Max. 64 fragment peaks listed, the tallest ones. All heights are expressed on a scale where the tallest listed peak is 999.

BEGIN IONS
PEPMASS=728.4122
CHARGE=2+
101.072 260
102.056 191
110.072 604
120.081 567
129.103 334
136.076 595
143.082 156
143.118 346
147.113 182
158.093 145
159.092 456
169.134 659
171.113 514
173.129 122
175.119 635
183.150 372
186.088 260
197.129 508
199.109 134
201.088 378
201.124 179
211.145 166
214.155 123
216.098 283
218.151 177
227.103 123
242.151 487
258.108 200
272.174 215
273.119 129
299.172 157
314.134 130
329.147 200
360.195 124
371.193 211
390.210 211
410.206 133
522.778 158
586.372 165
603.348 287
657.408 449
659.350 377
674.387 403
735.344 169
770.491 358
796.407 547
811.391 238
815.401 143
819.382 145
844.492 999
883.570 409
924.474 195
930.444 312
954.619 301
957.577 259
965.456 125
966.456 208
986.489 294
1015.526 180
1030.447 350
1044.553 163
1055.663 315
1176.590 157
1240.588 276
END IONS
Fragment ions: 844.492: y9; 171.113: b2; 242.151: b3; 674.387: y7; 143.118: a2; 129.103: y1-18; 603.348: y6; 101.072: imm Q; 957.577: y10; 371.193: b4; 329.147: int. AEQ; 102.056: imm E; 147.113: y1; 201.124: y2-17; 218.151: y2; 299.172: int. QLG; 214.155: a3
Leading candidate: GLAEQLGLAANTVAK
Probability correct: 99%
PTMs: none; Calculated mass: 1454.8093 Da; Precursor mass error: +0.4 ppm; Intensity explained: 28%; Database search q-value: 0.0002; Source protein: HTH-type transcriptional repressor YtrA (ytrA2, A0ABY3Z9D4); Organism: Streptomyces rimosus; Order taken from the database: G1-L2, G7-L8, A10-V13

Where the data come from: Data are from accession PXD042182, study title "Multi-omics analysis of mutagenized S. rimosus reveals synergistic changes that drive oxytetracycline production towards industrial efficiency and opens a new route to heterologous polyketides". The sample was obtained from Streptomyces rimosus subsp. rimosus. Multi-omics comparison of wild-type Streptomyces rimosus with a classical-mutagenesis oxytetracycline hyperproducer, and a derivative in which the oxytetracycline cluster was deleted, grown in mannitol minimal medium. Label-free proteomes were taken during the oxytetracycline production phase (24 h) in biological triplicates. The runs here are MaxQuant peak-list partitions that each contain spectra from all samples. The sample: material: cells. Peptides were produced with trypsin as the protease. Acquisition instrument: Q Exactive HF. Note that fragments of known charge are reported as if singly charged.